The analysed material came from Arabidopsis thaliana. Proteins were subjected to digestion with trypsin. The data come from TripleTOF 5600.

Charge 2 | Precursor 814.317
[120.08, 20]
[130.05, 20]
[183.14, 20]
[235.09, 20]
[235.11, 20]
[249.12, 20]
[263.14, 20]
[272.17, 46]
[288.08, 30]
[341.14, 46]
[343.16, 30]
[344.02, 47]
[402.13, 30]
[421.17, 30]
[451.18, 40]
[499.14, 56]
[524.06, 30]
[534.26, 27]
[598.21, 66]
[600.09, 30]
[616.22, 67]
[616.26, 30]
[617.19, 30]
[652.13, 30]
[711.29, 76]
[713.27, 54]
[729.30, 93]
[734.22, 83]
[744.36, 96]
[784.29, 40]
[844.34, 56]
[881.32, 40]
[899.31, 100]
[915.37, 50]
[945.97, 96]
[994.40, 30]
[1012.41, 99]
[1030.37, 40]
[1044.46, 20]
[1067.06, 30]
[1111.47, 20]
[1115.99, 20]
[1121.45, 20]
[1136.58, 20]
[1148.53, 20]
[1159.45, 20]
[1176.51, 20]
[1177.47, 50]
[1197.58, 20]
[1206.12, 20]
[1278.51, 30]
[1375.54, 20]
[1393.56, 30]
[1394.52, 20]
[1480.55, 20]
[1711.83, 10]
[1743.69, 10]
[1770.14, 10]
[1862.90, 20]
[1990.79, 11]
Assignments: Imm-F (120.08); y1-H2O (130.05); y2 (235.09); int(FT) (249.12); int(DGD) (288.08); b5 (402.13); y4 (451.18); b6-H2O (499.14); y5 (598.21); b7 (616.22); b8-H2O (711.29); y6 (713.27); b8 (729.30); y7 (784.29); b9 (844.34); y8-H2O (881.32); y8 (899.31); b10 (915.37); y9-H2O (994.40); y9 (1012.41); b11 (1030.37); y10 (1111.47); b12-H2O (1159.45); b12 (1177.47); b13 (1278.51); b14-H2O (1375.54); b14 (1393.56); b15 (1480.55)
Candidates: {"GGDGDDVIDADFTDSQ[Deamidated]": "more likely than not"}
Measured neutral mass: 1626.619 Da